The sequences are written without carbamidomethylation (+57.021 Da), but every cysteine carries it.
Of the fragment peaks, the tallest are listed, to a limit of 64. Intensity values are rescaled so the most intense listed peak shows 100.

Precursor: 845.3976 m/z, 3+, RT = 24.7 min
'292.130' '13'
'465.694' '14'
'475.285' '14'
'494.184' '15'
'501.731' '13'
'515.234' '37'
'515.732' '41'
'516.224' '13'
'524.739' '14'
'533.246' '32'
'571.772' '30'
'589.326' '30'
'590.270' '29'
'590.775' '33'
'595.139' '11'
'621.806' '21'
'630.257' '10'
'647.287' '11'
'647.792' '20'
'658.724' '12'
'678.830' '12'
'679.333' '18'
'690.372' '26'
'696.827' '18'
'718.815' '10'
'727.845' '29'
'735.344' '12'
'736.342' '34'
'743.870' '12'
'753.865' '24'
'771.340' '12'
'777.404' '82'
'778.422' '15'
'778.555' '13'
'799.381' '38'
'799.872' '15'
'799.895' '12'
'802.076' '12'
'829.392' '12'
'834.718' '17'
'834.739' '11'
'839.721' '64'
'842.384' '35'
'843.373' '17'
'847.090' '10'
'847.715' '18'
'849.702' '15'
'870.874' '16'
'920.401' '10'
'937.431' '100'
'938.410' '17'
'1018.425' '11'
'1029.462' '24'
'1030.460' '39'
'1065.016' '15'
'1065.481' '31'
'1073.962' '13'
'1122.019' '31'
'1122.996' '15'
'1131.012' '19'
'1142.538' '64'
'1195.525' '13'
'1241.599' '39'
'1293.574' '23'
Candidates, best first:
* YQDSLGHEVIVNNQCSTNSLQK - 99%
Modified residues: only the fixed ones
Elemental formula: C105H168N32O39S
Matched intensity: 63%
Measured neutral mass: 2533.171 Da
Termini: one end was not made by the enzyme
Labelled peaks: b2 = 292.130 | b8(2+) = 465.694 | y4 = 475.285 | b4 = 494.184 | b9(2+) = 515.234 | b9(2+) 13C = 515.732 | y9-NH3(2+) = 524.739 | y9(2+) = 533.246 | b10(2+) = 571.772 | y5 = 589.326 | y10(2+) = 590.270 | y10(2+) 13C = 590.775 | y11(2+) = 647.287 | y6 = 690.372 | y12(2+) = 696.827 | b13(2+) = 735.344 | y7 = 777.404 | b14(2+) = 799.381 | precursor-NH3(3+) = 839.721 | b15-NH3(2+) = 870.874 | y8-NH3 = 920.401 | y8 = 937.431 | b9 = 1029.462 | b18(2+) = 1030.460 | y9 = 1065.481 | b19(2+) = 1073.962 | y20(2+) = 1122.019 | b10 = 1142.538 | b11 = 1241.599 | y11 = 1293.574

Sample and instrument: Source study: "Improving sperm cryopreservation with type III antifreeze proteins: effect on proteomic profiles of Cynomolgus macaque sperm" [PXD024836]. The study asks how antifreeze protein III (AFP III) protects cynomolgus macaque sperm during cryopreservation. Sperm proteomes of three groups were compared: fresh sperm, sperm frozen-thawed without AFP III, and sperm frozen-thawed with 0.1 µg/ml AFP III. Experimental condition: organism: Macaca fascicularis; material: sperm. Digestion enzyme: trypsin. Acquisition was done on timsTOF Pro.